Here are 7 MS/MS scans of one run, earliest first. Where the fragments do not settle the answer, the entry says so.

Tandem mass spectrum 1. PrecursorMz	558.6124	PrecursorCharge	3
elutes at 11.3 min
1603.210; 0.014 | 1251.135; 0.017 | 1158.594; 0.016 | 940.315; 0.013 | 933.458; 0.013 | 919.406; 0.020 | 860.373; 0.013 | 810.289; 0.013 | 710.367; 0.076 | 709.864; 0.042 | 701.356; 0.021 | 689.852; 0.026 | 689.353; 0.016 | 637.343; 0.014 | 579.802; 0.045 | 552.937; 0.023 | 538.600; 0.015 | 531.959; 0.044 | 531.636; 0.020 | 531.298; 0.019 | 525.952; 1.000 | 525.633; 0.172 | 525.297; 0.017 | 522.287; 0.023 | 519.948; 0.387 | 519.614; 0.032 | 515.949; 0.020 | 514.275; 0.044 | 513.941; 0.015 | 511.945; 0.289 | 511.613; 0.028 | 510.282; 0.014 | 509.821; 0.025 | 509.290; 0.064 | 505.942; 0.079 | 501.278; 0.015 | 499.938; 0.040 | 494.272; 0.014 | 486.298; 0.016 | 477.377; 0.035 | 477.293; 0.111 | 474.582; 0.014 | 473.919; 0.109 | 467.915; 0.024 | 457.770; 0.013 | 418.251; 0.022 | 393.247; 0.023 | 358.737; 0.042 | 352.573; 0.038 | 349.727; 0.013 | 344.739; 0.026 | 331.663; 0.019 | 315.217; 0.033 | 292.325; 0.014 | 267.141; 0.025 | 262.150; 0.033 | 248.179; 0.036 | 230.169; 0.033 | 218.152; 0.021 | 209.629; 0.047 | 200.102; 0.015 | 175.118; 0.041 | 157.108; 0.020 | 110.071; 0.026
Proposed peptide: [TMT6plex]-K[TMT6plex]ES[Phospho]EEDRSR, very strong, 99%
Calculated mass: 1672.8187 Da
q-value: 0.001
Fragment assignments:
y1-H2O+	157.108
y1+	175.118
y3++	209.629
intact tag	230.169
y2+	262.150
y4++	267.141
y5++	331.663
b2++	358.737
b3-H3PO4++	393.247
y3+	418.251
b4-H3PO4++	457.770
b5-H3PO4++	522.287
precursor-H3PO4+++	525.952
precursor-NH3+++	552.937
b6-H3PO4++	579.802
b6-H3PO4+	1158.594

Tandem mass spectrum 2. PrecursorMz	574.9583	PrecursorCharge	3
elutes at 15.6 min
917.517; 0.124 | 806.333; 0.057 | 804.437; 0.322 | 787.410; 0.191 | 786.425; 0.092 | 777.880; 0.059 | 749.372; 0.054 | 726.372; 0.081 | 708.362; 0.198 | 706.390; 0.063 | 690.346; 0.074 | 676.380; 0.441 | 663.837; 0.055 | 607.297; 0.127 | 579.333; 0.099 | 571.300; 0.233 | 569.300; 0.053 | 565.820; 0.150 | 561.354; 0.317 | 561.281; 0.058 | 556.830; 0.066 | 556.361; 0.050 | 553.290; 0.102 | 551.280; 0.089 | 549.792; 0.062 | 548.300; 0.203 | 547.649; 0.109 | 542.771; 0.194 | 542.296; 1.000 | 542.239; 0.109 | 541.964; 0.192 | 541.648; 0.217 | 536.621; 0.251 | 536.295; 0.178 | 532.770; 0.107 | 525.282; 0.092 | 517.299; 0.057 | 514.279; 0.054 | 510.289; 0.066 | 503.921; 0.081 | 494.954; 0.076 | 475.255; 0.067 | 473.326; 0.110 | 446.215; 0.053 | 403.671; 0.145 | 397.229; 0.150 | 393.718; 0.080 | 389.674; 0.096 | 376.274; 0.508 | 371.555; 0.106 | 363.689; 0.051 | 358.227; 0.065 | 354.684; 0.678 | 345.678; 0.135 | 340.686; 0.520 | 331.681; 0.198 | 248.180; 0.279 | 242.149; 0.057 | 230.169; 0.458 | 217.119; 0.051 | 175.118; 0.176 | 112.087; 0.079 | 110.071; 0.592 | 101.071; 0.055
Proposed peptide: [TMT6plex]-QS[Phospho]SGHIQDGQK[TMT6plex], weak, 55% or [TMT6plex]-QSS[Phospho]GHIQDGQK[TMT6plex], weak, 45%
These differ only in where the modification sits.
Fragment assignments (first sequence):
immonium Q	101.071
immonium H	110.071
intact tag	230.169
internal IQ	242.149
b5-H3PO4++	354.684
b1+	358.227
y1+	376.274
y5-H2O++	393.718
b5++	403.671
b7-H3PO4++	475.255
b3-H3PO4+	514.279
b8-H3PO4++	532.770
precursor-H3PO4+++	542.296
b9-H3PO4++	561.281
y3+	561.354
b4-H3PO4+	571.300
y4+	676.380
b5-H3PO4+	708.362
y5-H2O+	786.425
y5-NH3+	787.410
y5+	804.437
b5+	806.333
y6+	917.517

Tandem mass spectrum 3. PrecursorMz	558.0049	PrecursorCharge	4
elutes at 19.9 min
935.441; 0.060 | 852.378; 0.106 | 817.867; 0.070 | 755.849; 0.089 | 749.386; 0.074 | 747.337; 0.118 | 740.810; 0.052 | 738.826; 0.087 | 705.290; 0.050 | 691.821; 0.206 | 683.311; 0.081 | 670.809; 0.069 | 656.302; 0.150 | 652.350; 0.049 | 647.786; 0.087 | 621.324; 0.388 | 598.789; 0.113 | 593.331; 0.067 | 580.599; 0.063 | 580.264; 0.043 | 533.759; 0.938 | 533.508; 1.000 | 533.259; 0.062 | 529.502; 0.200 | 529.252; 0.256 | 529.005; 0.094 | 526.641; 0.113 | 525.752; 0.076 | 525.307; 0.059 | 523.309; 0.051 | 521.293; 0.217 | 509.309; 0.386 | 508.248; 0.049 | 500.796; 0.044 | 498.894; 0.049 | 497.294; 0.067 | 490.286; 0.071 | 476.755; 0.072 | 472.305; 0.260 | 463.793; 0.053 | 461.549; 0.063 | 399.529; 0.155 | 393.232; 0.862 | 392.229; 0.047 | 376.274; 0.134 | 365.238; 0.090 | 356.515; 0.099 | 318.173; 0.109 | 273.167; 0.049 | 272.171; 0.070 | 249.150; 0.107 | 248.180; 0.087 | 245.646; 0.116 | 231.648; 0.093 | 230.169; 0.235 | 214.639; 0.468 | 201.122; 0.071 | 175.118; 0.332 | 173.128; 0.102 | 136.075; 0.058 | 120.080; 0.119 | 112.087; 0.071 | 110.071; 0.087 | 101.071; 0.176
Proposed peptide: [TMT6plex]-YPMQADEDRPSDS[Phospho]PRR, very strong, 99%
Calculated mass: 2227.9884 Da
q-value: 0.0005
Fragment assignments:
immonium Q	101.071
immonium R-NH3	112.087
immonium Y	136.075
y1+	175.118
y3++	214.639
intact tag	230.169
y4-H3PO4++	249.150
a1+	365.238
b1+	393.232
y8-H3PO4++	476.755
b2+	490.286
y4-H3PO4+	497.294
precursor-H3PO4++++	533.508
precursor-H3PO4++++ M+1	533.759
a3+	593.331
y10-H3PO4++	598.789
b3+	621.324
y11-H3PO4++	656.302
y12-H3PO4++	691.821
y11++	705.290
y12++	740.810
b4+	749.386
y13-H3PO4++	755.849
b12++	817.867
b13-H3PO4++	852.378
b6+	935.441

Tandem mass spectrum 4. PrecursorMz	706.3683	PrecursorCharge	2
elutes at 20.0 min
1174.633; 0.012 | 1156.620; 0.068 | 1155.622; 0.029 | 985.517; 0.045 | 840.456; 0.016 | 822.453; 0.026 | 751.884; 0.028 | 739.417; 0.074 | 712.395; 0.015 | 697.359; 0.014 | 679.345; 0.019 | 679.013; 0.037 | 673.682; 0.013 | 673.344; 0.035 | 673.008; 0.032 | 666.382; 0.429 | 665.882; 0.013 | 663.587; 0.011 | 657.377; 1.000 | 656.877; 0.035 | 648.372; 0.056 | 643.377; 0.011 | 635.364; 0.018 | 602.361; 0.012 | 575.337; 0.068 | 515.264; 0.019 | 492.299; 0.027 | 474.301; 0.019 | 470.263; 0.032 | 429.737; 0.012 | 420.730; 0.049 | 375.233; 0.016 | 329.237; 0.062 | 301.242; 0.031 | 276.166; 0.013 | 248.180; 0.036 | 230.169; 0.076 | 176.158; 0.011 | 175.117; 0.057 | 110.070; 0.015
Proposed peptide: [TMT6plex]-VYT[Phospho]HQVVTR, very strong, 99%
Calculated mass: 1410.7224 Da
Fragment assignments:
immonium H	110.070
y1+	175.117
intact tag	230.169
y2+	276.166
a1+	301.242
b1+	329.237
y3+	375.233
b5-H3PO4++	420.730
b6-H3PO4++	470.263
y4+	474.301
b2+	492.299
b3-H3PO4+	575.337
y5+	602.361
precursor-H3PO4++	657.377
precursor-H2O++	697.359
b4-H3PO4+	712.395
y6+	739.417
y7-H3PO4+	822.453
b5-H3PO4+	840.456
y8-H3PO4+	985.517

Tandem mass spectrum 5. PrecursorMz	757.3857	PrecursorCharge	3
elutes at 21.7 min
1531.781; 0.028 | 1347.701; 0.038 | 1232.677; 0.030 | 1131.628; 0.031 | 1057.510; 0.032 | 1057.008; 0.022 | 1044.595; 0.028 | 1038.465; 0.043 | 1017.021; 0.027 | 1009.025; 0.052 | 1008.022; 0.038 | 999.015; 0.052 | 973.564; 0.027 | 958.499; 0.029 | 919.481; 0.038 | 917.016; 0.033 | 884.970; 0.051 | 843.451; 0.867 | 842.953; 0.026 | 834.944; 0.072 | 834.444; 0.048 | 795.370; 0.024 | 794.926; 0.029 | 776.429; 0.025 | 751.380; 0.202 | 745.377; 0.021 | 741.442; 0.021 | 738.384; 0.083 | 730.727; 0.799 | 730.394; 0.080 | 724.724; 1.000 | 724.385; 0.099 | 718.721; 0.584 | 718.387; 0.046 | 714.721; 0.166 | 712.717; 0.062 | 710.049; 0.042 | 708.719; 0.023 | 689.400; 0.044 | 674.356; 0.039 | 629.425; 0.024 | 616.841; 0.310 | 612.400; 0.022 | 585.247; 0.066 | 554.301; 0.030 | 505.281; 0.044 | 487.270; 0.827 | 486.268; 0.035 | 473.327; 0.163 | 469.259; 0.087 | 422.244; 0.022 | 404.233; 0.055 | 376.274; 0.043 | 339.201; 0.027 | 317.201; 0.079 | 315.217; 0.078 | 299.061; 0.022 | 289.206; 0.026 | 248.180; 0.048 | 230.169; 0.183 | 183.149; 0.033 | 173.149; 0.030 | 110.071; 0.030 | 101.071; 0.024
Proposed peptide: [TMT6plex]-SST[Phospho]PLQDTSASQERPK[TMT6plex], very strong, 99%
Calculated mass: 2269.1357 Da
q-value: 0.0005
Fragment assignments:
immonium Q	101.071
intact tag	230.169
a1+	289.206
y3++	315.217
b1+	317.201
internal PLQ	339.201
y1+	376.274
b2+	404.233
y2+	473.327
b3-H3PO4+	487.270
b3+	585.247
y3-NH3+	612.400
y9++	616.841
y3+	629.425
y10++	674.356
precursor-H3PO4+++	724.724
y11++	738.384
y4-NH3+	741.442
precursor-H2O+++	751.380
y12++	794.926
y13-H2O++	834.444
y13-NH3++	834.944
y13++	843.451
y14-H3PO4++	884.970
y6+	973.564
b7+	1038.465
y7+	1044.595
y8+	1131.628
y9+	1232.677
y10+	1347.701

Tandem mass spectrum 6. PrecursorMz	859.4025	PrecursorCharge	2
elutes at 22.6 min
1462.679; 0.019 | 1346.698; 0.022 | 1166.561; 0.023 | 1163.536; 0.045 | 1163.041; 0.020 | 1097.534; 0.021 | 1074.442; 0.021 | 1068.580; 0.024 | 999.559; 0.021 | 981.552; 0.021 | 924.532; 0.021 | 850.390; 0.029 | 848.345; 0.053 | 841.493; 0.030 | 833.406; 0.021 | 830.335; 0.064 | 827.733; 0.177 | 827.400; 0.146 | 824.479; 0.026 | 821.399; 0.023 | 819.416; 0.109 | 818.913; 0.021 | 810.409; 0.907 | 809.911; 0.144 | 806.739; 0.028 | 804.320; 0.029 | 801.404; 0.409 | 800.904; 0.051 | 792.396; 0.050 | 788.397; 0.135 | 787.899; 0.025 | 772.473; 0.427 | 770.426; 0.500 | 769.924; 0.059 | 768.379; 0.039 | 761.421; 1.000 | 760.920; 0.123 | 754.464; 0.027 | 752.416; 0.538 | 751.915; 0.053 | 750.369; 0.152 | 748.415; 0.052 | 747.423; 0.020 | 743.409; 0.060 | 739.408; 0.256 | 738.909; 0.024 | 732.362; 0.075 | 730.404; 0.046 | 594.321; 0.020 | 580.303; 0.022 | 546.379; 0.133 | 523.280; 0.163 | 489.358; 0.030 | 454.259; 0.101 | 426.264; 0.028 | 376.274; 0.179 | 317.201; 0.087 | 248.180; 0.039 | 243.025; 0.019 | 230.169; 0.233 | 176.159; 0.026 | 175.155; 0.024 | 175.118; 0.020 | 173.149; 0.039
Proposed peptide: [TMT6plex]-SHS[Phospho]GTS[Phospho]PEGLK[TMT6plex], strong, 95%
Calculated mass: 1716.7891 Da
Fragment assignments:
intact tag	230.169
b1+	317.201
y1+	376.274
a2+	426.264
b2+	454.259
y2+	489.358
b3-H3PO4+	523.280
y3+	546.379
b4-H3PO4+	580.303
y5-H2O+	754.464
y5+	772.473
precursor-H3PO4++	810.409
y6-H3PO4+	841.493
b6-H3PO4+	848.345
precursor-H2O++	850.390
y8-H3PO4+	999.559
b8-H3PO4+	1074.442
y8+	1097.534
y9-H3PO4+	1166.561

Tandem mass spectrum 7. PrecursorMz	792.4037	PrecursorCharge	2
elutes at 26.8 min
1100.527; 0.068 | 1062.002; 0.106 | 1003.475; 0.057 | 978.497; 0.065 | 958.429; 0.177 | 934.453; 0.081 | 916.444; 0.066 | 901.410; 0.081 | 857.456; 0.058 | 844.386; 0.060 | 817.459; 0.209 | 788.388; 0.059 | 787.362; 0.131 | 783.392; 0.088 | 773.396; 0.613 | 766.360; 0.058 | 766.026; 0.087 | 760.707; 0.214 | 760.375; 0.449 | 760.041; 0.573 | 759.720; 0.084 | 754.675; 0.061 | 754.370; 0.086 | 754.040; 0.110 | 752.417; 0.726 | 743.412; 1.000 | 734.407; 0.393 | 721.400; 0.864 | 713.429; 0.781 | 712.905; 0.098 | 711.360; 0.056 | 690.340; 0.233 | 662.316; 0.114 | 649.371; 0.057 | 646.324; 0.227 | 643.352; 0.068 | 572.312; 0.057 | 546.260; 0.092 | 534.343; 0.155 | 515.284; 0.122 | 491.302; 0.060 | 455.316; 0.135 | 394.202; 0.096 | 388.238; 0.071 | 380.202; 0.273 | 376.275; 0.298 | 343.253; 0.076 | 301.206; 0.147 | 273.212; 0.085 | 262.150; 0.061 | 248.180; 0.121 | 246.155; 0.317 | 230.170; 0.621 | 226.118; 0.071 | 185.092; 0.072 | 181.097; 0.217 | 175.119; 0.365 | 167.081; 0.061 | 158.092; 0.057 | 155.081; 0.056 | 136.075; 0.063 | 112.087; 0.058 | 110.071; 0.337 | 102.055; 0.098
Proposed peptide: [TMT6plex]-ASGGSTT[Phospho]PQILSR, weak, 45% or [TMT6plex]-ASGGS[Phospho]TTPQILSR, very weak, 25% or [TMT6plex]-ASGGST[Phospho]TPQILSR, very weak, 15%
These differ only in where the modification sits.
Fragment assignments (first sequence):
immonium R-NH3	112.087
y1-NH3+	158.092
y1+	175.119
intact tag	230.170
y2+	262.150
a1+	273.212
b1+	301.206
b2+	388.238
y6+	713.429
precursor-H3PO4++	743.412
b7-H3PO4+	773.396
precursor-H2O++	783.392

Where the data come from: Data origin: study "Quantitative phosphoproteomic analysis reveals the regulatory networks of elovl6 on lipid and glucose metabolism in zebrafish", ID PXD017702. The sample was obtained from Danio rerio. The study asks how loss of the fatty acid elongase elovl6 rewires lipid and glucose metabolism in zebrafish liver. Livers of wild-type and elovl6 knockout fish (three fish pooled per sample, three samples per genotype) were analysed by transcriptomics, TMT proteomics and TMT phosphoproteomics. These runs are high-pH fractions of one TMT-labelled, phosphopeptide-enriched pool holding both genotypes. Experimental condition: material: liver; extract: IMAC phosphopeptide enrichment; tmt mix: wild type and elovl6 knockout livers. The proteins underwent trypsin digestion. Instrument used: Q Exactive Plus. Fragmentation used: HCD.